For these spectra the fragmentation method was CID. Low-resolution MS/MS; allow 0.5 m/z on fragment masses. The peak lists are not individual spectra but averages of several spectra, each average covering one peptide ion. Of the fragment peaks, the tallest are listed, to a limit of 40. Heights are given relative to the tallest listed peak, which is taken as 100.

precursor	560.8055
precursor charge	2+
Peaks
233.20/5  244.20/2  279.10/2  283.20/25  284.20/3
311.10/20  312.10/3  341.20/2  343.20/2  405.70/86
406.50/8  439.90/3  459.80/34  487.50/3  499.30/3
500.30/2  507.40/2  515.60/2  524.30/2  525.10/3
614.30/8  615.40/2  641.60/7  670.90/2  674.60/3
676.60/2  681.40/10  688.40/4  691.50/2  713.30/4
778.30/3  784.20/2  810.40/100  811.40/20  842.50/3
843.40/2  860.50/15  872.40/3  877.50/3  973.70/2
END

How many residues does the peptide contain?
The peptide is 10 residues long.

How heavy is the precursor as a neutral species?
1119.596 Da, which is the difference m/z − 1.00728 multiplied by 2.

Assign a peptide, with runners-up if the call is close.
#1 FYPVDGVVPK (prob. 99%)

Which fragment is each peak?
810.40 y8
405.70 y8++
283.20 a2
811.40 y8 isotope
311.10 b2
614.30 y6
713.30 y7
877.50 b8
778.30 b7
499.30 y5
244.20 y2
343.20 y3
615.40 y6 isotope

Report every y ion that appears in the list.
y2, y3, y5, y6, y7 and y8.

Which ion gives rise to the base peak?
Ion y8 is the peak at m/z 810.40: the last 8 residues (PVDGVVPK), charge 1+.

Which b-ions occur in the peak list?
b2, b7 and b8.